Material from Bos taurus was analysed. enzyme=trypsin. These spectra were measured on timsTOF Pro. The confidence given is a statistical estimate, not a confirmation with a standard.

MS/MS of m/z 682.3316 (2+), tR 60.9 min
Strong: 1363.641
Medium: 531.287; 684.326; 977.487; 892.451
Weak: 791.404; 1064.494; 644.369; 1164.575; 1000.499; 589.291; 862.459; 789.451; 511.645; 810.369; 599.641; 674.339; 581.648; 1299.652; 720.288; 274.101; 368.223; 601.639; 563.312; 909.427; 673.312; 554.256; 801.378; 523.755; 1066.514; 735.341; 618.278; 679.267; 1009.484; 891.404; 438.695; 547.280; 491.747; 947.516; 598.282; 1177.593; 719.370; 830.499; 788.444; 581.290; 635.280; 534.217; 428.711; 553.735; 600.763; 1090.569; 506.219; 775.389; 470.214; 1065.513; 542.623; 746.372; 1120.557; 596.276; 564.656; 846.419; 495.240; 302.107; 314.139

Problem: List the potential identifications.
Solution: ADIGDTM(ox)IYLVH
Estimated confidence: near certain

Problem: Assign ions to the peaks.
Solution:
274.101,internal GDT
368.223,y(3)
495.240,y(8)-H2O²⁺
523.755,y(9)-H2O²⁺
531.287,y(4)
589.291,y(10)²⁺
644.369,y(5)
673.312,precursor-H2O²⁺
720.288,b(7)
791.404,y(6)
892.451,y(7)
1000.499,y(9)-CH4SO
1064.494,y(9)
1177.593,y(10)
1363.641,precursor

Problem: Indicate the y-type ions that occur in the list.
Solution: y3, y4, y5, y6, y7, y9 and y10.

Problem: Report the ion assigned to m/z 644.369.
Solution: mz=644.369; ion=y(5); description=the last 5 residues (IYLVH), charge 1+

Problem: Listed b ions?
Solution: b7.

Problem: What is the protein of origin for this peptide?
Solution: Leucine--tRNA ligase, cytoplasmic (LARS1, A0A3S5ZPT9), residues 1165 to 1176.